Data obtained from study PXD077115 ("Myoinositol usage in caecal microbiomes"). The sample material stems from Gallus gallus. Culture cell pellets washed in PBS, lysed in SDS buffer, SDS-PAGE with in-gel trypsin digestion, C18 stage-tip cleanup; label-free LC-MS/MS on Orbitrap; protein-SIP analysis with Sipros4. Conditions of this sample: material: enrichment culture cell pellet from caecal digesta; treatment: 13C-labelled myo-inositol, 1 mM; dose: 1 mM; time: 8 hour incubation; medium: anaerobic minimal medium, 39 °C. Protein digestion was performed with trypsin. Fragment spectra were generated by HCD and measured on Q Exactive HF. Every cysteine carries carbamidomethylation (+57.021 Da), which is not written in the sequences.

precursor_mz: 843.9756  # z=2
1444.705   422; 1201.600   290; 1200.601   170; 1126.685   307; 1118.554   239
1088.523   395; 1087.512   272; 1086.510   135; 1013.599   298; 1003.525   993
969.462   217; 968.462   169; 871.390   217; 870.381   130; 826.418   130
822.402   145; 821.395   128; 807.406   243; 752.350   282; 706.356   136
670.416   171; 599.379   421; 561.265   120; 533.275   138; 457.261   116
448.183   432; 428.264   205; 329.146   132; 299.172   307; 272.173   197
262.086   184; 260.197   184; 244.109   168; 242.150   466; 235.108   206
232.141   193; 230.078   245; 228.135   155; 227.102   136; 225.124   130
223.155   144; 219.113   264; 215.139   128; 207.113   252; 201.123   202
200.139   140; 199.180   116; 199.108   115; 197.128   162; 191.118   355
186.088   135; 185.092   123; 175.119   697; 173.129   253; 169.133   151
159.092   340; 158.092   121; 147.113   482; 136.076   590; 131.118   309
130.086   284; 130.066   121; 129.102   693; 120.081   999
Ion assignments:
147.113	y1 +K
260.197	y2 +L
599.379	y5 +PEL
670.416	y6 +A
1013.599	y9 +TNK
1126.685	y10 +L
219.113	b2 +AF
448.183	b4 +ND
561.265	b5 +I
129.102	y1-H2O
130.086	y1-NH3
191.118	a2
533.275	a5
120.081	imm(F)
What it could be: {"AFNDILTNKAPELLK": "99%"}
Theoretical neutral mass: 1685.9352 Da | Error: +0.8 ppm | Backbone bonds with an ion: 8 of 14 | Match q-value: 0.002 | Protein match: Hematopoietic prostaglandin D synthase (HPGDS, O73888) | Position in protein: 115-129 | Protein's organism: Gallus gallus | Stretches of unproven order: A1-F2, N3-D4, T7-K9, P11-L13